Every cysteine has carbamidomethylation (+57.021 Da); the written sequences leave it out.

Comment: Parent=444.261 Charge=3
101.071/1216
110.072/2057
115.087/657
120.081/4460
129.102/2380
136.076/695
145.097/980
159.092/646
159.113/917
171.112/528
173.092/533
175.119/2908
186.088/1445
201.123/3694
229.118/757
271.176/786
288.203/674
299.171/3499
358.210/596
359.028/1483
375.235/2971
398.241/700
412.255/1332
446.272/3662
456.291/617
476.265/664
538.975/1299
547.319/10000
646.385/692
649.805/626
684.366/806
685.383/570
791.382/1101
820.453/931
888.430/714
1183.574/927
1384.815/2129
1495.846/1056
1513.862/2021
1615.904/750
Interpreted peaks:
- 175.119: y1+ +R
- 288.203: y2+ +L
- 375.235: y3+ +S
- 446.272: y4+ +A
- 547.319: y5+ +T
- 646.385: y6+ +V
- 820.453: y8+ +SS
- 171.112: b2+ +IG
- 299.171: b3+ +Q
- 412.255: b4+ +I
- 685.383: b7+ +VSS
- 358.210: y3-NH3+
- 271.176: a3+
- 145.097: int. TA-CO
- 173.092: int. TA
- 186.088: int. GQ
- 201.123: int. VT
- 398.241: int. GQIV
- 101.071: imm. Q
Proposed sequence: IGQIVSSVTASLR
Confidence: high
Elemental formula: C57H103N17O19; Explained intensity: 58%; Bonds covered: 10 of 12; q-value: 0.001; Order not shown by the fragments: I1-G2

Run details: Species: Nematostella vectensis. The digest was prepared with trypsin. Instrument | Q Exactive. The software merged each recognised isotope cluster into one peak at charge 1.